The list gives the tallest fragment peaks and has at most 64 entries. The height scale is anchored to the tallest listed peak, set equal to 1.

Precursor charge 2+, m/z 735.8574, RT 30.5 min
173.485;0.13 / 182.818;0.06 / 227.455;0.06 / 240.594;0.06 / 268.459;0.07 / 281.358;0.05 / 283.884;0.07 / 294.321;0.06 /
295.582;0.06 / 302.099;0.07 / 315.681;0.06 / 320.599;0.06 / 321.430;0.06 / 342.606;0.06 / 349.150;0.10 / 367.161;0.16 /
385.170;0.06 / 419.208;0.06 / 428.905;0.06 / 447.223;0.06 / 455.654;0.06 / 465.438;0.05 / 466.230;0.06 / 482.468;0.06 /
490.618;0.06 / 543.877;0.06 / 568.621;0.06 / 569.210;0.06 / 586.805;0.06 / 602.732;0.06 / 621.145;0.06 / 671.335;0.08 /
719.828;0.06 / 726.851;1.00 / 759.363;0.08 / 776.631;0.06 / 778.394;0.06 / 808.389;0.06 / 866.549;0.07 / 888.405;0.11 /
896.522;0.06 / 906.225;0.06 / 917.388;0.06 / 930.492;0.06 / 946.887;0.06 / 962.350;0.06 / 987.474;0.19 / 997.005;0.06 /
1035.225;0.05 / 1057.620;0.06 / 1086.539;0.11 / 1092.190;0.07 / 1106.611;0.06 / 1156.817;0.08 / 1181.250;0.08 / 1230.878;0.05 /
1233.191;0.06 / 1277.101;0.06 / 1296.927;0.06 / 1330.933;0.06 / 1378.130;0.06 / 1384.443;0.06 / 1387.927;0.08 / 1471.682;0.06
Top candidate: EPSAVVEHEASTSK (90%)
PTMs: none
Chemical formula: C61H99N17O25
Monoisotopic mass: 1469.6998 Da
Measured neutral mass: 1469.700 Da
Order not fixed by the main ion series: P2-A4, H8-K14
What each peak is: 367.161 is b4-H2O, 385.170 is b4, 466.230 is b5-H2O, 671.335 is y13²⁺, 726.851 is precursor-H2O²⁺, 759.363 is y7, 888.405 is y8, 987.474 is y9, 1086.539 is y10

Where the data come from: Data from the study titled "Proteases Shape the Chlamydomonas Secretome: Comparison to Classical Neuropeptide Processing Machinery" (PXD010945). In terms of species, the sample is from Chlamydomonas reinhardtii. Experimental condition: material: soluble secretome of mating gametes; extract: SDS-PAGE gel slice, tryptic digest. Protease: trypsin. Instrument | Orbitrap Fusion.